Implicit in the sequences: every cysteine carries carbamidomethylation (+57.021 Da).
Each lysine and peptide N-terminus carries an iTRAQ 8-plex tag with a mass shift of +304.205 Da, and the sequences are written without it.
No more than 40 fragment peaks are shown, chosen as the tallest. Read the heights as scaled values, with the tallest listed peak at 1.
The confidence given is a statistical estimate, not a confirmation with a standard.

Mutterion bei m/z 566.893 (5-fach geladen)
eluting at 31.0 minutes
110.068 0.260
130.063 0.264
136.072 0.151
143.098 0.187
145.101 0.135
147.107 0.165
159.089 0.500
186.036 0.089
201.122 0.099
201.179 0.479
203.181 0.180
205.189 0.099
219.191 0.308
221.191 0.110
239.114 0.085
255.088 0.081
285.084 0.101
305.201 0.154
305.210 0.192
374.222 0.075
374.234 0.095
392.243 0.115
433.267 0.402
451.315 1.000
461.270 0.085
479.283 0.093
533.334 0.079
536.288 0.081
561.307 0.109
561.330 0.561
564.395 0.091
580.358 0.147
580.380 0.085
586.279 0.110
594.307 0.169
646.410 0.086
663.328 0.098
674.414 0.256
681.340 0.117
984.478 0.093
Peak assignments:
ion	m/z
Imm-H	110.068
y4-18(2+)	374.234
b1	392.243
y1	451.315
b2-18	461.270
b2	479.283
y2	564.395
b3	594.307
b4-18	663.328
b4	681.340
Peptide matches:
1) SSN[Deamidated]SWDPSYTHIGIDVNSIK isolated at M+1 [favoured, 65%]
2) SSN[Deamidated]SWDPSYTHIGIDVN[Deamidated]SIK [outside chance, 10%]
Observed mass: 2829.429 Da (M+1 peak)

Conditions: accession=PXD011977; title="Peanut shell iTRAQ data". Species sampled: Arachis hypogaea. Sample details: run type: fraction series; material: shell; extract: high-pH reversed-phase peptide fraction; itraq channels: mixed treatment conditions. The proteins underwent trypsin digestion. For these measurements the instrument was TripleTOF 5600.